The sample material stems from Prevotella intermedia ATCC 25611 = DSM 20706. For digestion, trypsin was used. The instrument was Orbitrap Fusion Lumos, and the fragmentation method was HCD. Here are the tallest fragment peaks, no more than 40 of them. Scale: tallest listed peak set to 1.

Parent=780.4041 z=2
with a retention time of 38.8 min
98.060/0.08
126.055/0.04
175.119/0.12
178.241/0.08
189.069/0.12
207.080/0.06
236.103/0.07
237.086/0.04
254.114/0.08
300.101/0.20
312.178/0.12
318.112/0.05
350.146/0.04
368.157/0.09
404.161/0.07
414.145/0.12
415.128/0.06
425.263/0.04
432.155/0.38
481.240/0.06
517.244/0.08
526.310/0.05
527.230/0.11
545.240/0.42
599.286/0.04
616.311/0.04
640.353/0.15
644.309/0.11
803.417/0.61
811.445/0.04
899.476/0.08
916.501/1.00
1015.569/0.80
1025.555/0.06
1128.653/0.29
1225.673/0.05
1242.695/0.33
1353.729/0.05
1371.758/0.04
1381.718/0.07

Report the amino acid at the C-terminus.
Arginine (R).

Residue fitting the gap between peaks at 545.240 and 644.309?
The match is valine (V): gap 99.069, residue mass 99.068.

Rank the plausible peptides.
[Acetyl]-M[Oxidation]QNLVIYNTLHR
Estimated confidence: high, 99%
Other candidates: nothing close

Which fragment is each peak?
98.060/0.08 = unassigned
126.055/0.04 = unassigned
175.119/0.12 = y1
178.241/0.08 = unassigned
189.069/0.12 = unassigned
207.080/0.06 = unassigned
236.103/0.07 = unassigned
237.086/0.04 = unassigned
254.114/0.08 = b2-CH4SO
300.101/0.20 = b2-H2O
312.178/0.12 = y2
318.112/0.05 = b2
350.146/0.04 = unassigned
368.157/0.09 = b3-CH4SO
404.161/0.07 = a3
414.145/0.12 = b3-H2O
415.128/0.06 = b3-NH3
425.263/0.04 = y3
432.155/0.38 = b3
481.240/0.06 = b4-CH4SO
517.244/0.08 = a4
526.310/0.05 = y4
527.230/0.11 = b4-H2O
545.240/0.42 = b4
599.286/0.04 = unassigned
616.311/0.04 = a5
640.353/0.15 = y5
644.309/0.11 = b5
803.417/0.61 = y6
811.445/0.04 = unassigned
899.476/0.08 = y7-NH3
916.501/1.00 = y7
1015.569/0.80 = y8
1025.555/0.06 = unassigned
1128.653/0.29 = y9
1225.673/0.05 = y10-NH3
1242.695/0.33 = y10
1353.729/0.05 = y11-NH3
1371.758/0.04 = unassigned
1381.718/0.07 = unassigned

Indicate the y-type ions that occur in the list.
y1, y2, y3, y4, y5, y6, y7, y8, y9 and y10.

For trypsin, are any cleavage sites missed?
No, none.

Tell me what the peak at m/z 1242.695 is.
Ion y10 is the peak at m/z 1242.695: the last 10 residues (NLVIYNTLHR), charge 1+.

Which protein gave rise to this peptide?
Cysteine--tRNA ligase (cysS, A0A2D3LIE1), residues 1 to 12.